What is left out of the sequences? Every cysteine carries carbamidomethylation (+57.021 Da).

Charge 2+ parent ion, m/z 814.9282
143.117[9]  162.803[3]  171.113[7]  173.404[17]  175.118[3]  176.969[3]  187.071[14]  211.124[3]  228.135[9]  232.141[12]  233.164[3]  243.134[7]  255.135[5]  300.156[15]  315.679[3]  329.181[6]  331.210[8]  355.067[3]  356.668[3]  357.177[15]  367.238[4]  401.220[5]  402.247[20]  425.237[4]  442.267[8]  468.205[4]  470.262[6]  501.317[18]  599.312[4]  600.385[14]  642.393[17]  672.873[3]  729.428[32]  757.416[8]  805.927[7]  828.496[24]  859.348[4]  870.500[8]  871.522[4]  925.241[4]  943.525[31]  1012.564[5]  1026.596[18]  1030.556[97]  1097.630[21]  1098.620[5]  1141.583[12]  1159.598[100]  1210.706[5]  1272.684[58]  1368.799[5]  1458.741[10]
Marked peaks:
a2: 143.117
b2: 171.113
y1: 175.118
int. GE: 187.071
b3: 228.135
y2: 232.141
int. EL: 243.134
int. LGE: 300.156
a4: 329.181
y3: 331.210
b4: 357.177
y4: 402.247
a5: 442.267
b5: 470.262
y5: 501.317
b6: 599.312
y6: 600.385
y7: 729.428
precursor-H2O++: 805.927
y8: 828.496
y9: 943.525
y10: 1030.556
y11-H2O: 1141.583
y11: 1159.598
y12: 1272.684
y14: 1458.741
Best match: GLGELESDVEVVAVGR, 0.99
PTMs: none; Chemical formula: C69H117N19O26; Calculated monoisotopic mass: 1627.8417 Da; Error: +0.1 ppm; Bonds covered: 14 of 15; From protein: Exodeoxyribonuclease 7 large subunit (xseA, A0A0D8FT59); Protein positions: 81-96; Taxon: Ferrimicrobium acidiphilum; Measured neutral mass: 1627.842 Da; Order not fixed by the main ion series: G1-L2

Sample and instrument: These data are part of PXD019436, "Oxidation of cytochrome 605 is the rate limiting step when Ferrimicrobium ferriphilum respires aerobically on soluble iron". Sample: Ferrimicrobium acidiphilum DSM 19497. The sample: strain: DSM 19497; material: cells. The digest was prepared with trypsin. The instrument in this experiment was Orbitrap Fusion; ions were fragmented by HCD.